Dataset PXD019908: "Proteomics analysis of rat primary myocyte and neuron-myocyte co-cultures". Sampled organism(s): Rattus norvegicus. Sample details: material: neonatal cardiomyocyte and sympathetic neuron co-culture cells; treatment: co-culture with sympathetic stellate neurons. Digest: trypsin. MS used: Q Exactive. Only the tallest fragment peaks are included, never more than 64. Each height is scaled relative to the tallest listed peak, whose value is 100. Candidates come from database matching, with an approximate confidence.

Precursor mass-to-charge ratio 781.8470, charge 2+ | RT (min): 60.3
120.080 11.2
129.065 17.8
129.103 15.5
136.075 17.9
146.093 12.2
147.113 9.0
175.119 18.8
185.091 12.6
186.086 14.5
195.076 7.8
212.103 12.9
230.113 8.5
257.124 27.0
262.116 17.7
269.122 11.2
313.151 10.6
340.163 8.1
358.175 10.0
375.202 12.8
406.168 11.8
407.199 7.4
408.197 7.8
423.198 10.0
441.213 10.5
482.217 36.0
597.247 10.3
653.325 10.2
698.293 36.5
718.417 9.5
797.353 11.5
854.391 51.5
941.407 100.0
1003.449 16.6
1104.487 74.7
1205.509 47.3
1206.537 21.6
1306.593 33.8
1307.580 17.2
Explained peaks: 175.119 (y1), 482.217 (y3), 597.247 (y4), 698.293 (y5), 797.353 (y6), 854.391 (y7), 941.407 (y8), 1104.487 (y9), 1205.509 (y10), 1306.593 (y11), 129.065 (b2), 257.124 (b3), 358.175 (b4), 340.163 (b4-H2O), 441.213 (b5-H2O), 186.086 (int GQ), 212.103 (int QT-H2O), 230.113 (int QT), 120.080 (Imm-F), 136.075 (Imm-Y)
Suggested sequence: AGQTTYSGVTDC[+57.0215]FR
Est. probability: 0.99
Formula: C65H99N19O24S | Theoretical neutral mass: 1561.6831 Da | Cleavages seen: 11 of 13 | Protein match: Electrogenic aspartate/glutamate antiporter SLC25A13, mitochondrial (Slc25a13, F1LZW6) | Position in protein: 555-568